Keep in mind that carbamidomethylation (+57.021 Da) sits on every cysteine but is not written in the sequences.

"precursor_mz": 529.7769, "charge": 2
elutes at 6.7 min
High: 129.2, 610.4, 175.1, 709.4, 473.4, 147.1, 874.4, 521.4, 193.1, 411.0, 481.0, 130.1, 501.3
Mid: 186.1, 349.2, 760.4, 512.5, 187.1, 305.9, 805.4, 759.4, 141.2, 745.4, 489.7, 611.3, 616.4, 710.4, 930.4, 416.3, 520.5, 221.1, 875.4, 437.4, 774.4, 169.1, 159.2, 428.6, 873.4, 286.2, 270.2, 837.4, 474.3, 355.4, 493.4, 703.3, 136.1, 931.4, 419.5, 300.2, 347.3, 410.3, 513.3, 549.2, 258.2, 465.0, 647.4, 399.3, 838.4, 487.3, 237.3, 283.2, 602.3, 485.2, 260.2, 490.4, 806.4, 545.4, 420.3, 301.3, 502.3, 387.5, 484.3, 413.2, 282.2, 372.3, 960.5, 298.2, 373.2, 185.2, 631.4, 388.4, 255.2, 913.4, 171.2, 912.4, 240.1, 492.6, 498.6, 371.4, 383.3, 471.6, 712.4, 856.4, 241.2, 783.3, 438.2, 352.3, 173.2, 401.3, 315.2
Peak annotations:
129.2 → y1-H2O
147.1 → y1
169.1 → b2-NH3
186.1 → b2
282.2 → b3-H2O
283.2 → b3-NH3
300.2 → b3
347.3 → y3
437.4 → y8++
549.2 → y5
712.4 → b7
759.4 → y7
783.3 → b8
873.4 → y8
912.4 → b9
930.4 → y9
931.4 → y9 iso1
Rank 1: KGNPLSDAEK
Conf.: 99%
Modifications: none
Precursor error: -1.1 ppm
Matched intensity: 19%
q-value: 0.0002
Order not fixed by the main ion series: P4-L5, S6-D7

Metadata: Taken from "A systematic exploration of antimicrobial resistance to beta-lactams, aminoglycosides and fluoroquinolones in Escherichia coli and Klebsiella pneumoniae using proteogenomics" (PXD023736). The sample material stems from Escherichia coli. Overnight Mueller-Hinton II broth cultures pelleted; lysis in deoxycholate buffer with heat and sonication, reduction, alkylation, acetone precipitation, trypsin digestion; nano-LC C18 90-min gradient, Orbitrap Fusion Lumos DDA, HCD with ion trap MS/MS. Conditions of this sample: material: cell pellet; medium: Mueller-Hinton II broth; time: overnight culture. The proteins underwent trypsin digestion. MS instrument: Orbitrap Fusion Lumos | fragmentation: HCD. Expect fragment mass errors of up to 0.5 m/z.